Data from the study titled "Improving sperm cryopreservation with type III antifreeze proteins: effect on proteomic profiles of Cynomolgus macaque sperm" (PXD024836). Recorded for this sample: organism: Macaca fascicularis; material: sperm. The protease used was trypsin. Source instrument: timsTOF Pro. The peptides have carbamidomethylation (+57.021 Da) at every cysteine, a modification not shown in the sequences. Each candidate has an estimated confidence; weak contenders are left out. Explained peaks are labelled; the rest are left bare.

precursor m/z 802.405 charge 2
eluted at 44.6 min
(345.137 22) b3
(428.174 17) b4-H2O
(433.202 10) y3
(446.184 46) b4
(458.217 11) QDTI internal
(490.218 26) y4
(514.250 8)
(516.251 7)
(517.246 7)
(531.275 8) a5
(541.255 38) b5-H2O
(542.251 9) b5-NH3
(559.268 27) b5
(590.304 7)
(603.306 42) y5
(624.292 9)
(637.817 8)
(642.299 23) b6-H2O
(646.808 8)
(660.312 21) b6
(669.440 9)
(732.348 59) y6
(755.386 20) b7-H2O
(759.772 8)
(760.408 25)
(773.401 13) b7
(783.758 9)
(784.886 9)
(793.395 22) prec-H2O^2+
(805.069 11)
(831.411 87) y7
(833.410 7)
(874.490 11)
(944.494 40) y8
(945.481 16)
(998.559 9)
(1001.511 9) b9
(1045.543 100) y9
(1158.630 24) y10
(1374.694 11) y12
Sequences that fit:
1. TQDTITIVELGEER	firm
Modifications: none
Bonds covered: 10 of 13
Precursor neutral mass: 1602.795 Da
Residues whose order the peaks leave open: T1-Q2, E12-R14